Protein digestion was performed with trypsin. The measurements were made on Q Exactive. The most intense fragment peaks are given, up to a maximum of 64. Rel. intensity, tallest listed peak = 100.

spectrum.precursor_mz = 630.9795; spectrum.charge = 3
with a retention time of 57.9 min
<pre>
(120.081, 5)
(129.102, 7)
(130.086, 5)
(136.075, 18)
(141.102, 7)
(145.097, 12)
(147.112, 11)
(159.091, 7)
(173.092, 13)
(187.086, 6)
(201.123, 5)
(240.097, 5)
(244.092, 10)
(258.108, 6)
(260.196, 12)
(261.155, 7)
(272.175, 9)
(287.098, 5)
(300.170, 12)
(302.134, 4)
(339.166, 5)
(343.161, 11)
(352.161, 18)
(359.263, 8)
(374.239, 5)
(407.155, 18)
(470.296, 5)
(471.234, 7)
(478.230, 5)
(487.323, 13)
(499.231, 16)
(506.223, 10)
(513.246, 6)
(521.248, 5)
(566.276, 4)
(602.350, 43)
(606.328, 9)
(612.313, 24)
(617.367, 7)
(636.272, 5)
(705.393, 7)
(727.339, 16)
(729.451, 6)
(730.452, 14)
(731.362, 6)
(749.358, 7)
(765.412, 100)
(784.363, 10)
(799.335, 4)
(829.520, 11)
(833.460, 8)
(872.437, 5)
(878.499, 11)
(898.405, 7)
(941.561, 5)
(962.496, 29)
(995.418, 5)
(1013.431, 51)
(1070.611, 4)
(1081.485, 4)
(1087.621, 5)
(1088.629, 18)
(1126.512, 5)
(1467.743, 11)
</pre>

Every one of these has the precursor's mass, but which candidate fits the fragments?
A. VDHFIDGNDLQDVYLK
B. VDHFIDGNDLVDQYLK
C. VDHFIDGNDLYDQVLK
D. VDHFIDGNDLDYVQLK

Best fit: C
Looking at matched b and y ions, we get 12 for A, 12 for B, 15 for C and 13 for D.

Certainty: 99%
Assigned peaks:
- y1, 147.112
- y2, 260.196
- y3, 359.263
- y4, 487.323
- y5, 602.350
- y6, 765.412
- y7, 878.499
- b3, 352.161
- b4, 499.231
- b5, 612.313
- b6, 727.339
- b7, 784.363
- b8, 898.405
- b9, 1013.431
- b10, 1126.512
- y1-18, 129.102
- y1-17, 130.086
- y4-17, 470.296
- b9-18, 995.418
- a4, 471.234
- internal DQ, 244.092
- internal DGN, 287.098
- internal NDL, 343.161
- internal YDQ, 407.155
- internal NDLY, 506.223
- internal DHFI, 513.246
- F immonium, 120.081
- Y immonium, 136.075